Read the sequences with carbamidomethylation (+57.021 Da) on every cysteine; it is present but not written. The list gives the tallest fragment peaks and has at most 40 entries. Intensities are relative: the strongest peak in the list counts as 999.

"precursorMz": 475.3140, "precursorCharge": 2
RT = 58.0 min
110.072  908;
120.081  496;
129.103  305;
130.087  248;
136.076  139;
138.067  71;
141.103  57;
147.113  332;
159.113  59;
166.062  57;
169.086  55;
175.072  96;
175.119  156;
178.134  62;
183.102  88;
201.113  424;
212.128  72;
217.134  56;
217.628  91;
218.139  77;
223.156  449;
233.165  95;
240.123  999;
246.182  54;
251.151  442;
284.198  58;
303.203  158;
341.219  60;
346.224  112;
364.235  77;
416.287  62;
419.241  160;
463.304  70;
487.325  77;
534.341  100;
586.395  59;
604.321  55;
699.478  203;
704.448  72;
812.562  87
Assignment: HLIVAIGVK (high, 99%)
Calculated mass: 948.6120 Da; Error: +1.5 ppm; Share of listed intensity explained: 54%; Cleavages seen: 8 of 8; Protein match: CWF19-like protein 2 (CWF19L2, Q2TBE0)
Peak annotations: 110.072 is immonium H | 223.156 is a2 | 251.151 is b2 | 147.113 is y1 | 129.103 is y1-H2O | 130.087 is y1-NH3 | 699.478 is y7 | 303.203 is y3 | 346.224 is b3-H2O | 534.341 is b5 | 812.562 is y8 | 487.325 is y5 | 364.235 is b3 | 704.448 is b7 | 463.304 is b4 | 416.287 is y4 | 341.219 is int(VAIG) | 586.395 is y6 | 284.198 is int(IVA) | 246.182 is y2

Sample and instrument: Taxonomy: Homo sapiens. Lysis in SDC buffer, reduction/alkylation, trypsin/LysC digestion; basic reversed-phase fractionation into 96 fractions concatenated into pools; K-ε-GG antibody diGly enrichment; nanoLC (50 cm C18) on Q Exactive HF-X, DDA Top12 HCD for library. Recorded for this sample: strain: U2OS; material: cells; treatment: MG132 (proteasome inhibitor); dose: 10 µM; time: 4 h; medium: DMEM with 10% fetal bovine serum; extract: diGly (K-ε-GG) antibody enrichment; fraction: pool P2. Cleavage enzyme: trypsin. Fragmentation type: HCD.